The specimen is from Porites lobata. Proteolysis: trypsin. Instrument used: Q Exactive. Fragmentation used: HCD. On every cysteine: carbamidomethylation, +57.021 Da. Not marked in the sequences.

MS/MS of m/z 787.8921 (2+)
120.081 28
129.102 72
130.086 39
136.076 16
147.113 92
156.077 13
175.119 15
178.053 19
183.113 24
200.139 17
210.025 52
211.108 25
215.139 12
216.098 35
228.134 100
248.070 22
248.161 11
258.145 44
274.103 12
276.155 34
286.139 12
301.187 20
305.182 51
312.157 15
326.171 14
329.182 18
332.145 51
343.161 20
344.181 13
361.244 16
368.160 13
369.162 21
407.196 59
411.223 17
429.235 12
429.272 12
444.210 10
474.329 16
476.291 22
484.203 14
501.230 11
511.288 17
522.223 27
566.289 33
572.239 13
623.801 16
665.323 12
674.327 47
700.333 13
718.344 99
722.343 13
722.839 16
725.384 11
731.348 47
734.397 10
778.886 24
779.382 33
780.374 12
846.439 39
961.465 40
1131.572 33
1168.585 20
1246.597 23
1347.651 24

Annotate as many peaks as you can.
y1 147.113 | y2 276.155 | y3 407.196 | y4 522.223 | y6 718.344 | y7 846.439 | y8 961.465 | y10 1131.572 | y10(2+) 566.289 | y11 1246.597 | y11(2+) 623.801 | y12 1347.651 | y12(2+) 674.327 | y13(2+) 731.348 | b2 228.134 | b3 329.182 | b4 444.210 | b5 501.230 | b11 1168.585 | y1-18 129.102 | y1-17 130.086 | y2-18 258.145 | y6-18 700.333 | y12-18(2+) 665.323 | y13-18(2+) 722.343 | y13-17(2+) 722.839 | b2-17 211.108 | b3-17 312.157 | b5-17 484.203 | a2 200.139 | a3 301.187 | prec-18(2+) 778.886 | prec-17(2+) 779.382 | internal NT 216.098 | internal TDG 274.103 | internal DGL 286.139 | internal PVDME 572.239

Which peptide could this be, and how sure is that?
INTDGLDKPVDMEK, very strong, 99%

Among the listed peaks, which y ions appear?
y1, y2, y3, y4, y6, y7, y8, y10, y11, y12 and y13.

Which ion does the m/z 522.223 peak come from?
m/z 522.223 is assigned as y4, that is, the last 4 residues (DMEK), charge 1+.

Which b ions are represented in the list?
b2, b3, b4, b5 and b11.

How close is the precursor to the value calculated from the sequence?
The calculated value is m/z 787.8902, and the resulting error is +2.5 ppm.